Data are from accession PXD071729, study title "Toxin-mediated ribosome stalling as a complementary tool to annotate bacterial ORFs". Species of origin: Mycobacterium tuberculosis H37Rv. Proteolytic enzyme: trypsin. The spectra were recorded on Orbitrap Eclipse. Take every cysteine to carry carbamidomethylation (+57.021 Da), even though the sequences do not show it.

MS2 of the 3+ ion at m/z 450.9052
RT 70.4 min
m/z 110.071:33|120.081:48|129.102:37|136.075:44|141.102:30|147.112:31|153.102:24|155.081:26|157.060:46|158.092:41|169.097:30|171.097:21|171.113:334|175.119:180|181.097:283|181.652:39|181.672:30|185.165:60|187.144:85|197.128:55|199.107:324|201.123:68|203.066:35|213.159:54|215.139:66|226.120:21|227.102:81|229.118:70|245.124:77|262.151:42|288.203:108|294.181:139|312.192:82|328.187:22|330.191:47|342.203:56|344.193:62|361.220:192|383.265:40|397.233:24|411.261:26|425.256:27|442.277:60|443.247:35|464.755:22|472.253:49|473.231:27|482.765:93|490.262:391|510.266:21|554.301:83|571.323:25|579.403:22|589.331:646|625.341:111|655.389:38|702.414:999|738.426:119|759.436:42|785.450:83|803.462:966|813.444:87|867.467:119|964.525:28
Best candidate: SDIAPELAEHLR (0.90)
Mods: none | Precursor error: -0.1 ppm | Cleavages seen: 9 of 11 | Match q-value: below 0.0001 | Source protein: UPF0182 protein Rv3193c (Rv3193c, P9WFL3) | Species: Mycobacterium tuberculosis | Precursor neutral mass: 1349.694 Da
Labelled peaks:
110.071  imm. H
158.092  y1-NH3
175.119  y1
203.066  b2
288.203  y2
425.256  y3
482.765  y8²⁺
554.301  y4
625.341  y5
738.426  y6
867.467  y7
964.525  y8